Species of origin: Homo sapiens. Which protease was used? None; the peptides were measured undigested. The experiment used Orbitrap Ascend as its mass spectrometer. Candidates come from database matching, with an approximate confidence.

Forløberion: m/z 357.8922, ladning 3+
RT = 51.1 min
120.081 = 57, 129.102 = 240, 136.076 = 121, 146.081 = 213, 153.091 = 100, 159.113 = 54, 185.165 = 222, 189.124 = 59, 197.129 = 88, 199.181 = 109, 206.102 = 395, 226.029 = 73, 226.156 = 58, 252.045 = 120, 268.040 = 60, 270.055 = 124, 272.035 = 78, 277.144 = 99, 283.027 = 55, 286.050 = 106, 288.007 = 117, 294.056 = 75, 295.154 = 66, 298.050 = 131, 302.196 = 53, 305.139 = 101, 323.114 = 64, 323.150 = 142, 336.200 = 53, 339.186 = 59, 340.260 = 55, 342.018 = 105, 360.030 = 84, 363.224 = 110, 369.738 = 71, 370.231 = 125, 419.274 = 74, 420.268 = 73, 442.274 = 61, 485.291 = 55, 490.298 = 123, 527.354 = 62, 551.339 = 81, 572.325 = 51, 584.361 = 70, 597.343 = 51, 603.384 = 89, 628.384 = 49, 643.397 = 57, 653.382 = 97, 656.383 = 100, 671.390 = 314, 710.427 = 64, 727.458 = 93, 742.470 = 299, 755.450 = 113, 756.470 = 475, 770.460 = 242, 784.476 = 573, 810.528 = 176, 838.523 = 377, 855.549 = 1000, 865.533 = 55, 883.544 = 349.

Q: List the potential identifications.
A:
* KPMKSVLVVA	near certain, 99%

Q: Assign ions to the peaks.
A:
mz,ion
189.124,y2+
226.156,b2+
485.291,b4+
572.325,b5+
671.390,b6+
336.200,b6++
784.476,b7+
883.544,b8+
442.274,b8++
339.186,b3-H2O+
653.382,b6-H2O+
865.533,b8-H2O+
643.397,a6+
855.549,a8+